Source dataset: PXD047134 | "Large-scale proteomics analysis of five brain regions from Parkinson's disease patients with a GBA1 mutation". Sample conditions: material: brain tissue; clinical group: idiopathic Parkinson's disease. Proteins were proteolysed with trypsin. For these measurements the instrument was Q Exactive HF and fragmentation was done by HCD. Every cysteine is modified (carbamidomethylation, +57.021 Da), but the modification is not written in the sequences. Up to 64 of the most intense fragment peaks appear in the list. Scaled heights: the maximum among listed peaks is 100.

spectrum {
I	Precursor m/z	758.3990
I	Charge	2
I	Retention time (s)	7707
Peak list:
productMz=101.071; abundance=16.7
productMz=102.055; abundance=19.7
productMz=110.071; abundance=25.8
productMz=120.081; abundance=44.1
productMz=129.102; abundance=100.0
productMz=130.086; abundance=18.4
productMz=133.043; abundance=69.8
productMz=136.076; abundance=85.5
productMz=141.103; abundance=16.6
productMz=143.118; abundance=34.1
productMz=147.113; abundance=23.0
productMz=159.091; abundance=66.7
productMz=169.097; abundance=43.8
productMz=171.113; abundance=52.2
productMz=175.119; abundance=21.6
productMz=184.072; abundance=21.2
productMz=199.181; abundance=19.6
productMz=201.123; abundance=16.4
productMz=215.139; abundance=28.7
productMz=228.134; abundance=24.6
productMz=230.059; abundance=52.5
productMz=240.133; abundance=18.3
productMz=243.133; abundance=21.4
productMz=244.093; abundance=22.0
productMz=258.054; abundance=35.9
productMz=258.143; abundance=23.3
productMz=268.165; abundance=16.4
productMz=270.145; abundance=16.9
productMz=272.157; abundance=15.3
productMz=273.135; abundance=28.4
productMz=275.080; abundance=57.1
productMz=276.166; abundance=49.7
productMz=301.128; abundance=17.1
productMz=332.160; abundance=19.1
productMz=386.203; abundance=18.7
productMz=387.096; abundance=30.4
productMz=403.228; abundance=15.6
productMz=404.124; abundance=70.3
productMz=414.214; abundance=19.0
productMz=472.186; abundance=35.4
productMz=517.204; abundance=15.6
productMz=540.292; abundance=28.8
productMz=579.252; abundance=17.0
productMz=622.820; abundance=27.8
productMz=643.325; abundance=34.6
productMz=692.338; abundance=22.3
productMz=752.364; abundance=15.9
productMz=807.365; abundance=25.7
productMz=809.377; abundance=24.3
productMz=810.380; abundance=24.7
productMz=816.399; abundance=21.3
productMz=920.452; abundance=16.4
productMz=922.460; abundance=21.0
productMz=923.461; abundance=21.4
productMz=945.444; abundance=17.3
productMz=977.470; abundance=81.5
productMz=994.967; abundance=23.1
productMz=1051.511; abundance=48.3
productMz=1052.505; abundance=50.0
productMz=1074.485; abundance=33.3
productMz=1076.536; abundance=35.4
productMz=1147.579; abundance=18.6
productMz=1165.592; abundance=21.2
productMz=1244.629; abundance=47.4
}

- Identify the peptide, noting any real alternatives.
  {"AVTPAVGLDLGMDTR": "99%"}

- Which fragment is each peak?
  y(9) 977.470
b(2) 171.113
y(2) 276.166
y(12) 1244.629
y(10) 1076.536
a(2) 143.118
y(12)++ 622.820
y(7) 807.365
AVG internal 228.134
y(6) 692.338
y(1) 175.119
y(11) 1147.579
y(5) 579.252
TPA internal 270.145
y(8) 920.452
PAV internal 268.165
b(3) 272.157

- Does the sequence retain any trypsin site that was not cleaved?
  None were missed.

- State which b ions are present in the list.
  b2 and b3.

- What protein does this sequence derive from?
  Amphiphysin (AMPH, P49418), residues 443 to 457.

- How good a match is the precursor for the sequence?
  The error is +4.7 ppm, given a calculated m/z of 758.3954.